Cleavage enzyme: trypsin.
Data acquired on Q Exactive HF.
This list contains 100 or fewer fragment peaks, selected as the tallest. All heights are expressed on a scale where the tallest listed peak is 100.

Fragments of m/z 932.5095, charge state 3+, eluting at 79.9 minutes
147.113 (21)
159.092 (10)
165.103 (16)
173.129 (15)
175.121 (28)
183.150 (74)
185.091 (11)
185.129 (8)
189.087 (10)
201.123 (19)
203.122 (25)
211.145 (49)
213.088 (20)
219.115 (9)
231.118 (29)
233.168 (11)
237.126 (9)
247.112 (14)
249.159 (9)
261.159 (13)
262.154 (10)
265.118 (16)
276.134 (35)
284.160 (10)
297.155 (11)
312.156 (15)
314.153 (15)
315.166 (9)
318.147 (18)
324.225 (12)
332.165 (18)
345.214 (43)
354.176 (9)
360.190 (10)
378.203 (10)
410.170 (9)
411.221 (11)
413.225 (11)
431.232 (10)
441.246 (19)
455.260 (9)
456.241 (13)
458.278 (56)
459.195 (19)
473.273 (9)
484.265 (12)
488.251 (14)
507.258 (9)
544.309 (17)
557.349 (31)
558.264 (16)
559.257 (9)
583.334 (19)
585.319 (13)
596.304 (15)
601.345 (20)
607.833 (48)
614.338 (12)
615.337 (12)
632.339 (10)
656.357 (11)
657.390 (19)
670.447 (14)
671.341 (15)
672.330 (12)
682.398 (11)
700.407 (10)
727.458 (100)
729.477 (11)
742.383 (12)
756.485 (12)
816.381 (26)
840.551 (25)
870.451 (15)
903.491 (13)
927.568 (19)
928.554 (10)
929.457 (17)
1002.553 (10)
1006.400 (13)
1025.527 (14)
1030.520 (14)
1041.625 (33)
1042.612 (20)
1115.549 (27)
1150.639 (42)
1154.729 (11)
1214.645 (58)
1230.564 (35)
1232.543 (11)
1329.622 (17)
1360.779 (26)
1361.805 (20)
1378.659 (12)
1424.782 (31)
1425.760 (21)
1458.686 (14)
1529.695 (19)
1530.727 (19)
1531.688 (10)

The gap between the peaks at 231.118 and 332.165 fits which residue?
The difference is 101.047, which corresponds to threonine (T), residue mass 101.048.

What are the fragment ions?
147.113 -> y1 +K, 345.214 -> y3 +PT, 473.273 -> y4 +Q, 544.309 -> y5 +A, 657.390 -> y6 +L, 903.491 -> y8 +M[+15.9949]V, 1002.553 -> y9 +V, 1214.645 -> y11 +PD, 607.833 -> y11++, 1424.782 -> y13 +PL, 231.118 -> b2 +MV, 332.165 -> b3 +T, 431.232 -> b4 +V, 488.251 -> b5 +G, 601.345 -> b6 +I, 700.407 -> b7 +V, 455.260 -> y4-H2O, 456.241 -> y4-NH3, 1150.639 -> y11-CH4SO, 1360.779 -> y13-CH4SO, 314.153 -> b3-H2O, 413.225 -> b4-H2O, 583.334 -> b6-H2O, 682.398 -> b7-H2O, 1030.520 -> b10-H2O, 203.122 -> a2, 297.155 -> internal-AQP, 312.156 -> internal-PDV, 671.341 -> internal-PDVM[+15.9949]VL

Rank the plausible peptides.
1. MVTVGIVC[+57.0215]TSPILPLPDVM[+15.9949]VLAQPTK	very high, 99%

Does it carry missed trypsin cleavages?
No site was missed.

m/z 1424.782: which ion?
Peak m/z 1424.782 -> y13: the last 13 residues (PLPDVMVLAQPTK), charge 1+.

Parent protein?
Golgi-associated RAB2 interactor protein 3 (GARIN3, Q8TC56), residues 69 to 94.